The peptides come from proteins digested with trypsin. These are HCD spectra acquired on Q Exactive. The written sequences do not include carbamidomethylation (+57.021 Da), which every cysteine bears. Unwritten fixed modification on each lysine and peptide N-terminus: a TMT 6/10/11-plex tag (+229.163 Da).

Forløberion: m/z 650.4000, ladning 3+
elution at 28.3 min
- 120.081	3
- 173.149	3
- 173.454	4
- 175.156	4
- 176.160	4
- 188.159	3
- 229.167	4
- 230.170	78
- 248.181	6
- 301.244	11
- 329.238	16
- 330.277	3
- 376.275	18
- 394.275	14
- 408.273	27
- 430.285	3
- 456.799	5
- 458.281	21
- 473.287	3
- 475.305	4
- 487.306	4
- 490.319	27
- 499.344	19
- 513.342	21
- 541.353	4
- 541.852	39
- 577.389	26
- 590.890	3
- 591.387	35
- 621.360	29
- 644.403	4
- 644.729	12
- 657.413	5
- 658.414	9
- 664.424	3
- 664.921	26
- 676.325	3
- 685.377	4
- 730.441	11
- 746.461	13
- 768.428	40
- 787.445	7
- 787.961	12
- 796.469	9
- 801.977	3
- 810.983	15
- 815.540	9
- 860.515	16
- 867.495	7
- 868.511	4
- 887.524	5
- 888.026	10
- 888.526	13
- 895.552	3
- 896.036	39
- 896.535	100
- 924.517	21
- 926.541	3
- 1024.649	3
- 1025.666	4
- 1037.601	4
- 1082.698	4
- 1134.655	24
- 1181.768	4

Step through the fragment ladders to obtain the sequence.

From precursor m/z 650.4000 and charge 3+, the neutral mass comes to 1948.178 Da.

y series read C-terminus first; origin at water plus a proton (19.018):
y1 376.275: +357.257 = K(+229.16)
y2 490.319: +114.044 = N
y3 621.360: +131.041 = M
y4 768.428: +147.068 = F
y5 867.495: +99.067 = V
y6 924.517: +57.022 = G
y7 1037.601: +113.084 = L/I
y8 1134.655: +97.054 = P
From the last y ion up to MH+: 814.53 = a gap, left open

From a start of one proton (1.007), the b ions read from the N-terminal end:
b1 329.238: +328.231 = V with the terminal +229.16
b2 458.281: +129.043 = E
b3 815.540: +357.259 = K(+229.16)
b? 1082.698: +267.158 = a gap, left open
b? 1181.768: +99.070 = V

The peptide in the match is VEKPLGVFMNK, at 1948.179 Da by calculation. Telling L from I takes more than these masses.

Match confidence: very high, 99%
Annotation:
y1 +K 376.275
y2 +N 490.319
y3 +M 621.360
y4 +F 768.428
y5 +V 867.495
y6 +G 924.517
y7 +L 1037.601
y8 +P 1134.655
y9++ +K 746.461
y10++ +E 810.983
b1 +V 329.238
b2 +E 458.281
b3 +K 815.540
b3++ 408.273
b4++ +P 456.799
b5++ +L 513.342
b6 +G 1082.698
b6++ 541.852
b7 +V 1181.768
b7++ 591.387
b8++ +F 664.921
b9++ +M 730.441
y2-NH3 473.287
y10-H2O++ 801.977
a1 301.244
a2 430.285
precursor-H2O+++ 644.403
precursor-NH3+++ 644.729
internal EK 487.306
imm. F 120.081
whole tag 230.170